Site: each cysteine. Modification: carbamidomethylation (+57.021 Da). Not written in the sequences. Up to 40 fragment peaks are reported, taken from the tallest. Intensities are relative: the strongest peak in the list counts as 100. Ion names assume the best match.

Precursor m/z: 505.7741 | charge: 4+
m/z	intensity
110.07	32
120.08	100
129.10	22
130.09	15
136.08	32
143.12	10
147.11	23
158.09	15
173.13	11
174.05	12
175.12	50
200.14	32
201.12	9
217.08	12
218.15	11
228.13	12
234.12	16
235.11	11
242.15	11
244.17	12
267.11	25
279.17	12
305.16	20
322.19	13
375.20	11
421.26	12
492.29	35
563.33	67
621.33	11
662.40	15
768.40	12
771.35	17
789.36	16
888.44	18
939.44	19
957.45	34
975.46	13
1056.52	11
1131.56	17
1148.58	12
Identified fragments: [(110.07, "immonium H"), (120.08, "immonium F"), (158.09, "y1-NH3"), (173.13, "int. LS-CO"), (175.12, "y1"), (200.14, "int. QV-CO"), (201.12, "int. LS"), (228.13, "int. QV"), (242.15, "int. VAA"), (305.16, "y2-NH3"), (322.19, "y2"), (421.26, "y3"), (492.29, "y4"), (563.33, "y5"), (662.40, "y6"), (771.35, "b7-H2O"), (789.36, "b7"), (888.44, "b8"), (957.45, "b9-H2O"), (975.46, "b9"), (1056.52, "b10-H2O"), (1131.56, "b11")]
Peptide: ENHALSHVSVGQVVAAVFR 99%
Modifications: none
Molecular formula: C89H142N28O26
Calculated monoisotopic mass: 2019.0650 Da
Error: +1.1 ppm
Cleavages seen: 10 of 18
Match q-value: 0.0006

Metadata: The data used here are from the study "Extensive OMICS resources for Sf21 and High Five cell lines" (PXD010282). The study's record names Spodoptera frugiperda and Trichoplusia ni. The sample: strain: Sf21; material: cells; extract: tryptic peptides, high pH reversed-phase prefractionated; method: MaxQuant Andromeda peak list, HCD FTMS. Proteins were subjected to digestion with trypsin. Where isotope peaks gave a fragment's charge, it was converted to its singly charged m/z.